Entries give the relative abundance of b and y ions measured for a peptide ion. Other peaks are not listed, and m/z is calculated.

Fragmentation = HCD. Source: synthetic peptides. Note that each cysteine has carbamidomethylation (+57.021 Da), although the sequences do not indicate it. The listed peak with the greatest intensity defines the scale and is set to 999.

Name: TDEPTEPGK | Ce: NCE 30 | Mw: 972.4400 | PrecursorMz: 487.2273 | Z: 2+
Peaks
mz=147.113 int=405 y1; mz=204.134 int=126 y2; mz=217.082 int=972 b2; mz=301.187 int=819 y3; mz=314.669 int=165 y6(2+); mz=346.124 int=208 b3
mz=531.277 int=118 y5; mz=628.330 int=999 y6; mz=757.373 int=269 y7; mz=872.400 int=133 y8

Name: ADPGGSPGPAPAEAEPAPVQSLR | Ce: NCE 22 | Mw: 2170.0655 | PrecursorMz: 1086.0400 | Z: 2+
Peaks
mz=175.119 int=52 y1; mz=288.203 int=15 y2; mz=375.235 int=48 y3; mz=398.167 int=9 b5; mz=485.199 int=153 b6; mz=503.294 int=43 y4
mz=582.252 int=18 b7; mz=602.362 int=3 y5; mz=639.273 int=52 b8; mz=682.862 int=9 y13(2+); mz=699.415 int=131 y6; mz=736.326 int=7 b9
mz=766.907 int=21 y15(2+); mz=770.452 int=7 y7; mz=795.418 int=7 y16(2+); mz=807.363 int=194 b10; mz=843.944 int=999 y17(2+); mz=867.505 int=237 y8
mz=887.460 int=86 y18(2+); mz=904.416 int=5 b11; mz=915.971 int=25 y19(2+); mz=944.482 int=4 y20(2+); mz=975.453 int=30 b12; mz=993.008 int=701 y21(2+)
mz=996.547 int=59 y9; mz=1050.521 int=13 y22(2+); mz=1067.584 int=51 y10; mz=1104.496 int=27 b13; mz=1175.533 int=28 b14; mz=1196.627 int=32 y11
mz=1267.664 int=4 y12; mz=1304.575 int=68 b15; mz=1364.717 int=156 y13; mz=1435.754 int=6 y14; mz=1472.665 int=27 b17; mz=1532.807 int=24 y15
mz=1589.828 int=13 y16; mz=1668.786 int=5 b19; mz=1686.881 int=48 y17; mz=1796.845 int=3 b20

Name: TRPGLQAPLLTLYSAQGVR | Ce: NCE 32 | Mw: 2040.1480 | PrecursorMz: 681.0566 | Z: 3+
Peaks
mz=175.119 int=129 y1; mz=258.156 int=83 b2; mz=274.187 int=18 y2; mz=327.190 int=51 b6(2+); mz=331.209 int=110 y3; mz=362.709 int=152 b7(2+)
mz=390.704 int=13 y7(2+); mz=411.235 int=266 b8(2+); mz=412.230 int=33 b4; mz=459.267 int=119 y4; mz=467.777 int=131 b9(2+); mz=524.319 int=105 b10(2+)
mz=525.314 int=57 b5; mz=530.305 int=215 y5; mz=574.843 int=179 b11(2+); mz=617.337 int=570 y6; mz=631.385 int=32 b12(2+); mz=653.373 int=140 b6
mz=659.380 int=19 y12(2+); mz=712.917 int=10 b13(2+); mz=724.410 int=422 b7; mz=780.400 int=999 y7; mz=893.484 int=276 y8; mz=934.547 int=308 b9
mz=994.532 int=371 y9; mz=1047.631 int=126 b10; mz=1107.616 int=90 y10; mz=1148.679 int=101 b11; mz=1220.700 int=27 y11; mz=1261.763 int=55 b12
mz=1317.753 int=30 y12